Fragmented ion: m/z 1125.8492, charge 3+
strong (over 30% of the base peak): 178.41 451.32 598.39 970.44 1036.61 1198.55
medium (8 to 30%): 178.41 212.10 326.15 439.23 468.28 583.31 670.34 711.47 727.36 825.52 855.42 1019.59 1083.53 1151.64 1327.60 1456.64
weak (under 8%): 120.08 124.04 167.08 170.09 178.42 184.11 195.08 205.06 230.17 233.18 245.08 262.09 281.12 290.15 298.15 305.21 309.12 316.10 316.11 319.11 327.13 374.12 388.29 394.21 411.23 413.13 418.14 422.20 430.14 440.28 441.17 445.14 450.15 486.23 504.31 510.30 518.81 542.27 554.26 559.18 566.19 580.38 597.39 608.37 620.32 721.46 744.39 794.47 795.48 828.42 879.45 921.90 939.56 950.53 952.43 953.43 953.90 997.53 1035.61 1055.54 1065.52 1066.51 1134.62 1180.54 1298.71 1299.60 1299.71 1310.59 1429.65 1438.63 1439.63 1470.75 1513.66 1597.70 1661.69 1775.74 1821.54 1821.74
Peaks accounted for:
m/z 120.08: immonium F
m/z 184.11: int. PN-CO
m/z 205.06: int. M[Oxidation]G
m/z 212.10: int. PN
m/z 245.08: int. DE
m/z 262.09: int. NM[Oxidation]
m/z 305.21: cleaved tag
m/z 316.11: int. EEG
m/z 319.11: int. NM[Oxidation]G
m/z 326.15: int. PNN
m/z 327.13: int. DPN
m/z 374.12: int. DEE
m/z 439.23: int. PNNI
m/z 440.28: a1
m/z 441.17: int. DPNN
m/z 450.15: int. GMNM[Oxidation]
m/z 451.32: y1
m/z 468.28: b1
m/z 510.30: y6-NH3^2
m/z 518.81: y6^2
m/z 580.38: y2-H2O
m/z 583.31: b2
m/z 598.39: y2
m/z 670.34: b3
m/z 711.47: y3
m/z 727.36: b4
m/z 825.52: y4
m/z 855.42: b5
m/z 939.56: y5
m/z 952.43: b6-H2O
m/z 970.44: b6
m/z 1019.59: y6-NH3
m/z 1036.61: y6
m/z 1055.54: a7
m/z 1065.52: b7-H2O
m/z 1083.53: b7
m/z 1134.62: y7-NH3
m/z 1151.64: y7
m/z 1180.54: b8-H2O
m/z 1198.55: b8
m/z 1298.71: y8
m/z 1299.60: a9
m/z 1299.71: y8+i
m/z 1327.60: b9
m/z 1438.63: b10-H2O
m/z 1439.63: b10-H2O+i
m/z 1456.64: b10
m/z 1470.75: y10
m/z 1513.66: b11
Ranked matches:
1. [TMTpro]-YDSGQDLDEEGMNM[Oxidation]GDFDPNNIFK[TMTpro] (weak)
2. [TMTpro]-YDSGQDLDEEGM[Oxidation]NMGDFDPNNIFK[TMTpro] (very weak)
The site of the modification is ambiguous.
From protein: DnaJ homolog subfamily C member 7 (DNAJC7, Q99615); Position in protein: 447-470; Taxon: Homo sapiens; Neutral mass: 3374.526 Da

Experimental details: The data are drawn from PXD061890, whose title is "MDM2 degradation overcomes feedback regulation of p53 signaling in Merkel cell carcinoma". The sample was prepared from Homo sapiens. Digestion: trypsin. MS2 spectra: HCD, acquired on Orbitrap Fusion Lumos.